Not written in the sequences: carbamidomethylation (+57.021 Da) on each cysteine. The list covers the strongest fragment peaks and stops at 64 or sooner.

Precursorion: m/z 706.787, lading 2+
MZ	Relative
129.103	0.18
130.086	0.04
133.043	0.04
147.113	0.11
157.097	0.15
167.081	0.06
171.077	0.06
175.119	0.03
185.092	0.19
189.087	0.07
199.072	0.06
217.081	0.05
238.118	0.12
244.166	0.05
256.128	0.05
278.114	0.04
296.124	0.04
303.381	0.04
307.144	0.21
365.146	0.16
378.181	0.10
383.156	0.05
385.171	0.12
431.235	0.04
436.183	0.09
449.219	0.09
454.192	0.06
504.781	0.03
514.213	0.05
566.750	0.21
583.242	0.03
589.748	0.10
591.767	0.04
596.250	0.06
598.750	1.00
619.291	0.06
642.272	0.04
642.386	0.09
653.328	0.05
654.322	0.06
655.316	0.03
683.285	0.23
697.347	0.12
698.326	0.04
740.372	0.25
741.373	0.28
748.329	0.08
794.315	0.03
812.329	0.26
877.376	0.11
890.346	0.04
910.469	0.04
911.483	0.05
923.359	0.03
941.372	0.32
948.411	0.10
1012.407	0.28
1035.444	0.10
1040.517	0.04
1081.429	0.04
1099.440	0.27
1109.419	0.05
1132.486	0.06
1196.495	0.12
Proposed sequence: ESPSAEESM[Oxidation]AACK
Assignment confidence: 99%
Share of listed intensity explained: 75%
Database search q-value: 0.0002
Source protein: Riboflavin-binding protein (2, A0A2B4SW98)
Protein's organism: Stylophora pistillata
Residues the ladder does not order: none
Interpreted peaks:
| m/z | ion |
|---|---|
| 129.103 | y(1)-H2O |
| 130.086 | y(1)-NH3 |
| 133.043 | C(cam) immonium |
| 147.113 | y(1) |
| 157.097 | int(SP-CO) |
| 167.081 | int(SP-H2O) |
| 185.092 | int(SP) |
| 189.087 | a(2) |
| 199.072 | b(2)-H2O |
| 217.081 | b(2) |
| 238.118 | int(PSA-H2O) |
| 256.128 | int(PSA) |
| 296.124 | b(3)-H2O |
| 307.144 | y(2) |
| 378.181 | y(3) |
| 383.156 | b(4)-H2O |
| 385.171 | int(PSAE) |
| 449.219 | y(4) |
| 454.192 | b(5)-H2O |
| 514.213 | int(PSAEE) |
| 566.750 | y(11)-CH4SO++ |
| 583.242 | b(6)-H2O |
| 589.748 | y(11)-H2O++ |
| 596.250 | y(5) |
| 598.750 | y(11)++ |
| 619.291 | y(6)-CH4SO |
| 642.272 | y(12)++ |
| 683.285 | y(6) |
| 748.329 | y(7)-CH4SO |
| 794.315 | y(7)-H2O |
| 812.329 | y(7) |
| 877.376 | y(8)-CH4SO |
| 923.359 | y(8)-H2O |
| 941.372 | y(8) |
| 948.411 | y(9)-CH4SO |
| 1012.407 | y(9) |
| 1035.444 | y(10)-CH4SO |
| 1081.429 | y(10)-H2O |
| 1099.440 | y(10) |
| 1196.495 | y(11) |

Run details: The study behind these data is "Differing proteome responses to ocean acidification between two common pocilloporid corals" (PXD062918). Taxon: Stylophora pistillata. The study asks how two pocilloporid corals, Stylophora pistillata and Pocillopora damicornis, adjust their proteomes to ocean acidification. Colonies were kept for about two months in seawater at control (~480 ppm), moderate (~940 ppm) or high (~2800 ppm) pCO2, and whole-body tissue was analysed by label-free quantitative proteomics with three or more replicates per species and treatment. Conditions of this sample: material: whole body tissue; treatment: seawater pCO2 ~480 ppm (control); time: 62 days; medium: seawater at 28 C; method: Q Exactive HF, label-free. Peptides were produced with trypsin as the protease. The fragmentation method was HCD.